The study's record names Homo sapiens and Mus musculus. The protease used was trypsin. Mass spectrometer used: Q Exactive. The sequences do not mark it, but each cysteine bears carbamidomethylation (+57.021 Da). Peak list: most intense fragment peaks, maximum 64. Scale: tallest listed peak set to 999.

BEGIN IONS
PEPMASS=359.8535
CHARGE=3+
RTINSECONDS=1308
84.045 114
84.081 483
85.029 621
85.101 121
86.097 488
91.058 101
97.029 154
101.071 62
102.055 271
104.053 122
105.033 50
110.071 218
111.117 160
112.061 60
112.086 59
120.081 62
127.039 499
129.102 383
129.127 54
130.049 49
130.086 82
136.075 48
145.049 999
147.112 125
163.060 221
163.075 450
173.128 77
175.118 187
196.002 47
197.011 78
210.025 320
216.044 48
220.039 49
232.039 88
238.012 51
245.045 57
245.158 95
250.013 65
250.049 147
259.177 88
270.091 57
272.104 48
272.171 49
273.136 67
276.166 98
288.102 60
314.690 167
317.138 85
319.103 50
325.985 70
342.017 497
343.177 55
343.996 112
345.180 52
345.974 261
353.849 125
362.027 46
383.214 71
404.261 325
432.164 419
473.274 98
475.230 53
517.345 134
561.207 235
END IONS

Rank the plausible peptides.
1. RCDELTRK, 99%

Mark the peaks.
[(86.097, "immonium L/I"), (84.081, "immonium K-NH3"), (432.164, "b3"), (129.102, "y1-H2O"), (404.261, "y3"), (102.055, "immonium E"), (561.207, "b4"), (314.690, "y5-H2O²⁺"), (517.345, "y4"), (353.849, "precursor-H2O³⁺"), (147.112, "y1"), (84.045, "immonium E-H2O"), (259.177, "y4²⁺"), (317.138, "b2"), (130.086, "y1-NH3"), (112.086, "immonium R-NH3"), (272.104, "b4-H2O²⁺")]

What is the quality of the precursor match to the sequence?
The theoretical value, m/z 359.8538, yields a relative error of -0.9 ppm.

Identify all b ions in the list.
b2, b3 and b4.

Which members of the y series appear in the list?
y1, y3 and y4.

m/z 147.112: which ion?
That's y1 at m/z 147.112, in other words the last residue (K), charge 1+.